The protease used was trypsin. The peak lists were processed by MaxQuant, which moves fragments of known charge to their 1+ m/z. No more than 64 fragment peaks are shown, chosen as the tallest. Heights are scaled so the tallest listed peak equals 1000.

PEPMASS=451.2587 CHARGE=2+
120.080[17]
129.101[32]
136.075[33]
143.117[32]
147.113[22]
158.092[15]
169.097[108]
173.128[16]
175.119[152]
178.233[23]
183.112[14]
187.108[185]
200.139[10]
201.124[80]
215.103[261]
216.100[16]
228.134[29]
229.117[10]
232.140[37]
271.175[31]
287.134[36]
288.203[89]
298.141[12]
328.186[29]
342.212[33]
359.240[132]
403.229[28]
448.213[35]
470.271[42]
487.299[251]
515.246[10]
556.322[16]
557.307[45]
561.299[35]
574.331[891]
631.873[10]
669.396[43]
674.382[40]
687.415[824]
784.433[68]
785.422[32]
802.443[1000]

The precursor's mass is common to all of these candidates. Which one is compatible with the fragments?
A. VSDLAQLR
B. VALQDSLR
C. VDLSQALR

Result: C, VDLSQALR.

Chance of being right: 99%
Fragment matches: {"y1": 175.119, "y2": 288.203, "y3": 359.240, "y4": 487.299, "y5": 574.331, "y6": 687.415, "y7": 802.443, "b2": 215.103, "b3": 328.186, "y1-NH3": 158.092, "y2-NH3": 271.175, "y3-NH3": 342.212, "y4-NH3": 470.271, "y5-H2O": 556.322, "y5-NH3": 557.307, "y7-H2O": 784.433, "y7-NH3": 785.422, "a2": 187.108, "internal-LS-CO": 173.128, "internal-LS-H2O": 183.112, "internal-LS": 201.124, "internal-DL": 229.117, "internal-SQA": 287.134}